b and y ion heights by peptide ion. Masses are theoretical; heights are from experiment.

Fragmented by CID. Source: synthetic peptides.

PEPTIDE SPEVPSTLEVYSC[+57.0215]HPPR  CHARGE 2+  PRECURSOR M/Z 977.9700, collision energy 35
1542.737: I = 100 [y13]
771.872: I = 99 [y13++]
821.406: I = 49 [y14++]
916.409: I = 34 [y7]
885.928: I = 29 [y15++]
1586.716: I = 26 [b14]
1144.520: I = 23 [y9]
369.224: I = 22 [y3]
753.346: I = 22 [y6]
1015.478: I = 21 [y8]
934.454: I = 14 [y16++]
1257.604: I = 13 [y10]
413.203: I = 12 [b4]
314.135: I = 9 [b3]
1039.531: I = 9 [b10]
666.314: I = 7 [y5]
1780.821: I = 7 [b16]
506.283: I = 6 [y4]
1358.652: I = 6 [y11]
811.420: I = 5 [b8]
890.914: I = 5 [b16++]
940.462: I = 5 [b9]
1445.684: I = 5 [y12]
510.256: I = 3 [b5]
629.306: I = 3 [y10++]
1202.594: I = 3 [b11]
1641.805: I = 3 [y14]
723.346: I = 2 [y12++]
793.861: I = 2 [b14++]
842.388: I = 2 [b15++]
1449.657: I = 2 [b13]
1683.768: I = 2 [b15]
508.243: I = 1 [y8++]
679.830: I = 1 [y11++]
1289.626: I = 1 [b12]

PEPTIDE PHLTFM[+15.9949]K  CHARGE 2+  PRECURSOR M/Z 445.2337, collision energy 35
655.348: I = 100 [y5]
396.707: I = 95 [y6++]
235.119: I = 94 [b2]
542.264: I = 32 [y4]
743.354: I = 10 [b6]
792.407: I = 10 [y6]
348.203: I = 8 [b3]
294.148: I = 5 [y2]
147.113: I = 4 [y1]
596.319: I = 3 [b5]
372.181: I = 2 [b6++]
441.217: I = 1 [y3]
449.251: I = 1 [b4]

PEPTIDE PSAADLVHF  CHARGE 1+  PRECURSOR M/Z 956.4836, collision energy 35
791.405: I = 100 [b8]
654.346: I = 36 [b7]
442.193: I = 20 [b5]
555.277: I = 18 [b6]
303.145: I = 8 [y2]
772.399: I = 8 [y7]
515.298: I = 7 [y4]
402.214: I = 5 [y3]
701.362: I = 5 [y6]
327.166: I = 4 [b4]
630.325: I = 3 [y5]

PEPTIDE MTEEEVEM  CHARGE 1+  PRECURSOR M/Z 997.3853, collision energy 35
848.334: I = 100 [b7]
719.292: I = 81 [b6]
620.223: I = 18 [b5]
491.181: I = 5 [b4]
636.255: I = 4 [y5]
765.297: I = 4 [y6]
362.138: I = 2 [b3]
866.345: I = 2 [y7]
507.212: I = 1 [y4]

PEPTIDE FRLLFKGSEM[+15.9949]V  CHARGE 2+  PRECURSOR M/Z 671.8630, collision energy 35
805.508: I = 100 [b6]
613.324: I = 67 [b10++]
530.345: I = 44 [b4]
539.806: I = 41 [b9++]
1078.604: I = 37 [b9]
677.413: I = 33 [b5]
538.218: I = 30 [y5]
520.278: I = 22 [y9++]
813.381: I = 22 [y7]
862.530: I = 19 [b7]
1039.549: I = 19 [y9]
265.122: I = 15 [y2]
949.562: I = 15 [b8]
304.177: I = 11 [b2]
598.329: I = 11 [y10++]
339.210: I = 7 [b5++]
403.258: I = 7 [b6++]
417.261: I = 7 [b3]
475.285: I = 7 [b8++]
926.465: I = 4 [y8]

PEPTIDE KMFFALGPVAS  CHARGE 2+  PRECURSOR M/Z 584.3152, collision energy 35
531.794: I = 100 [b10++]
738.401: I = 99 [b6]
430.230: I = 57 [y5]
991.543: I = 54 [b9]
625.317: I = 28 [b5]
554.280: I = 23 [b4]
543.314: I = 18 [y6]
614.351: I = 14 [y7]
795.422: I = 14 [b7]
496.275: I = 12 [b9++]
761.419: I = 10 [y8]
1062.580: I = 9 [b10]
373.208: I = 8 [y4]
407.211: I = 8 [b3]
908.488: I = 5 [y9]
177.087: I = 4 [y2]
446.741: I = 3 [b8++]
260.143: I = 2 [b2]
892.475: I = 1 [b8]